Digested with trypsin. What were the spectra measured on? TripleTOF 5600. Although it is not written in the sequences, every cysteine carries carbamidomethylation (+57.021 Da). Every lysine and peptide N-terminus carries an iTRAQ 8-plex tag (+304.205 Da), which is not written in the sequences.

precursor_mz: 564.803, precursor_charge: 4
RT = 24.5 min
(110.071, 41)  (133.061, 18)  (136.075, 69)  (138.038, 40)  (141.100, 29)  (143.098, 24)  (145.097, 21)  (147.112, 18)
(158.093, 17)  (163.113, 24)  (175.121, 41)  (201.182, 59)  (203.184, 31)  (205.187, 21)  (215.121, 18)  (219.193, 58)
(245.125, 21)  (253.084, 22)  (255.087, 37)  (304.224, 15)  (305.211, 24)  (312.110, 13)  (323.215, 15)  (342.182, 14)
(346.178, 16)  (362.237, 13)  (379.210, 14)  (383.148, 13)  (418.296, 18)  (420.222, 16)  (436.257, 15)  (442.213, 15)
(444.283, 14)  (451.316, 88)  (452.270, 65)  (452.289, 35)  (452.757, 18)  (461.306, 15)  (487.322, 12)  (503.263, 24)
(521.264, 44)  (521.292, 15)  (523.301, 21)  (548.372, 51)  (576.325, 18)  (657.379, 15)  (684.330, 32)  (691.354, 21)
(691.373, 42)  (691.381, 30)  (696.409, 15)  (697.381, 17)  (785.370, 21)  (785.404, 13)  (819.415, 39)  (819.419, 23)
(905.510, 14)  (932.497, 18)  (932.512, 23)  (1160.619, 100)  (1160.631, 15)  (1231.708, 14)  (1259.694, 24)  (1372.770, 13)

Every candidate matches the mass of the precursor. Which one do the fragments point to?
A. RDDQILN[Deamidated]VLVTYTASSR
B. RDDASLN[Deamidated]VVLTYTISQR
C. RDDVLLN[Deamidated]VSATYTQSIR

Best fit: A

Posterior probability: 0.99
Interpreted peaks: imm(Y) 136.075, y(1)-NH3 158.093, y(1) 175.121, y(2)-NH3 245.125, intact tag 305.211, y(4) 420.222, b(1) 461.306, y(5)-H2O 503.263, y(5) 521.264, b(6)(2+) 523.301, y(6) 684.330, b(3) 691.373, y(7) 785.370, b(4) 819.419, b(5) 932.512, b(7) 1160.619, b(8) 1259.694, b(9) 1372.770